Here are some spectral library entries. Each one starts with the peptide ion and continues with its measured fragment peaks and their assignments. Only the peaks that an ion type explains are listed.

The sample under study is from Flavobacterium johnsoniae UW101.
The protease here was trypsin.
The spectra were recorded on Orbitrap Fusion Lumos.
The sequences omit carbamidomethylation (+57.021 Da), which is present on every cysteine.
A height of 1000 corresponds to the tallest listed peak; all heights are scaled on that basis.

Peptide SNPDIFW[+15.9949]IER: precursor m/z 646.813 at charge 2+
120.08;280 (imm(F))
174.09;59 (a2)
175.12;360 (y1)
185.05;126 (b2-17)
185.09;132 (internal-PD-28)
202.08;276 (b2)
213.09;779 (internal-PD)
282.11;91 (b3-17)
304.16;65 (y2)
316.16;81 (internal-W[+15.9949]I)
326.17;243 (internal-PDI)
350.15;65 (internal-FW[+15.9949])
397.13;130 (b4-17)
400.22;73 (y3-17)
417.24;115 (y3)
546.28;152 (y8^2)
601.30;463 (y4-18)
619.31;366 (y4)
748.37;101 (y5-18)
766.38;1000 (y5)
879.47;619 (y6)
994.49;519 (y7)
1091.54;646 (y8)
Match confidence: probable, 90%